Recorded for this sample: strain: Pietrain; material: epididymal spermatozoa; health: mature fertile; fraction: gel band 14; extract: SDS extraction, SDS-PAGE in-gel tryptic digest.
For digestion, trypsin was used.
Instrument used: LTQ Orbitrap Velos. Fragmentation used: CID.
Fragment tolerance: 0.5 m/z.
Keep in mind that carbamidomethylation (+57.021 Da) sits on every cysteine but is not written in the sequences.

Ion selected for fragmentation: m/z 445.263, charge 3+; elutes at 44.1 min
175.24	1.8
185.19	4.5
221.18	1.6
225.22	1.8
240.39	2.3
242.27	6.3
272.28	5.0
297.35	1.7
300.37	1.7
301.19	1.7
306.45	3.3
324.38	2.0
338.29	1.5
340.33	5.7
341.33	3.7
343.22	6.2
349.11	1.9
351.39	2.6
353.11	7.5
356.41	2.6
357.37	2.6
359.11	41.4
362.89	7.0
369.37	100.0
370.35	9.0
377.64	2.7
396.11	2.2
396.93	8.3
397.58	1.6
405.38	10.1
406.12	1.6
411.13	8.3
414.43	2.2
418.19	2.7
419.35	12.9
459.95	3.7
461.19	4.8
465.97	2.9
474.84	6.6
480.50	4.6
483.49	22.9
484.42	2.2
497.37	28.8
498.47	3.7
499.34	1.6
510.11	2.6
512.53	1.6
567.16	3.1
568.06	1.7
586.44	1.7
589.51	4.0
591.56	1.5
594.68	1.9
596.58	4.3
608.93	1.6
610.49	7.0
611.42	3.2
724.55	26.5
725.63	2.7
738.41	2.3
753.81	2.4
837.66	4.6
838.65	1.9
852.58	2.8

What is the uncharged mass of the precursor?
It is 1332.767 Da, since (m/z − 1.00728) × 3 gives that value.

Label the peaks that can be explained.
- 272.28: y2
- 362.89: b6^2+
- 369.37: y3
- 370.35: y3 isotope
- 411.13: b7-NH3^2+ or y7-NH3^2+
- 419.35: y7^2+ or b7^2+
- 483.49: b8^2+
- 497.37: y4 or b4
- 596.58: b5
- 610.49: y5
- 611.42: y5 isotope
- 724.55: b6
- 725.63: b6 isotope

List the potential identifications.
LVHFVQIQPPR
Conf.: 0.99

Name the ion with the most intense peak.
m/z 369.37 is labelled y3, which refers to the last 3 residues (PPR), charge 1+.

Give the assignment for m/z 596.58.
Ion: b5. m/z: 596.58. Corresponds to the first 5 residues (LVHFV), charge 1+.

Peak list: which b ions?
b5, b6 and b8.

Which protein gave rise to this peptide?
Domain of unknown function with conserved HDNR motif domain-containing protein (A0A8D1QAK8), residues 128 to 138 (not unique: other genes encoding it, 1).